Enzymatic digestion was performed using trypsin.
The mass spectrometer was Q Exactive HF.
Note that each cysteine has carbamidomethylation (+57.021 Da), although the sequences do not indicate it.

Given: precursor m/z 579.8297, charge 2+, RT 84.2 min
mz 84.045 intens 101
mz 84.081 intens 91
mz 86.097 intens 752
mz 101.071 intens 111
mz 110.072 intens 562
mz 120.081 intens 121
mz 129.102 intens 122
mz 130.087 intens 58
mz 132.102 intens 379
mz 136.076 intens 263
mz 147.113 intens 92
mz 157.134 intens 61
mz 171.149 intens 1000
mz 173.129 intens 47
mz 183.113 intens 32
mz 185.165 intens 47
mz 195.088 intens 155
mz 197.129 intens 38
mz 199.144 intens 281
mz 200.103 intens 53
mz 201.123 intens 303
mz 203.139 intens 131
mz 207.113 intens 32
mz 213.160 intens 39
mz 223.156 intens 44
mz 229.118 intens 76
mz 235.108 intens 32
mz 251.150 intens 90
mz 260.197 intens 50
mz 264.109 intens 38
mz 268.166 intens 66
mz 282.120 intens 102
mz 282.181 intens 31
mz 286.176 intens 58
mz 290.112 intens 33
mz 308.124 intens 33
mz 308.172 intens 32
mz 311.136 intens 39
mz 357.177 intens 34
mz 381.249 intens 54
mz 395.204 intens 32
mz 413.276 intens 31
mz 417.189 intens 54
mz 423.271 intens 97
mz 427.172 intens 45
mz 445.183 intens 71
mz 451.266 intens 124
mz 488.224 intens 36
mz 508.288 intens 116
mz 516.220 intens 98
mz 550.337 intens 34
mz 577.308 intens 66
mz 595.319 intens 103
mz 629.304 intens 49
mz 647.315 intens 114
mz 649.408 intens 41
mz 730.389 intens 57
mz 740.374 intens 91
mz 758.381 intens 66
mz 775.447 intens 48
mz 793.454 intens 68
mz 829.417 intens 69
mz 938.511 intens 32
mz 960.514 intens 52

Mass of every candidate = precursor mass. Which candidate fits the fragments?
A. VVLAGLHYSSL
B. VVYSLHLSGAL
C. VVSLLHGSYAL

The peptide is VVSLLHGSYAL (C).

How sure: confident, 99%
What each peak is: y1 at 132.10, y2 at 203.14, y6 at 647.32, y9 at 960.51, b2 at 199.14, b3 at 286.18, b6 at 649.41, b8 at 793.45, y6-H2O at 629.30, b3-H2O at 268.17, b4-H2O at 381.25, b8-H2O at 775.45, b9-H2O at 938.51, a2 at 171.15, int(SL-CO) at 173.13, int(SL-H2O) at 183.11, int(HG) at 195.09, int(SL) at 201.12, int(YA-CO) at 207.11, int(LH-CO) at 223.16, int(YA) at 235.11, int(LH) at 251.15, int(HGS-H2O) at 264.11, int(HGS) at 282.12, int(GSY-H2O) at 290.11, int(GSY) at 308.12, int(LHG) at 308.17, int(LHGS) at 395.20, int(VSLL) at 413.28, int(HGSY) at 445.18, int(SLLH) at 451.27, L/I immonium at 86.10, H immonium at 110.07, Y immonium at 136.08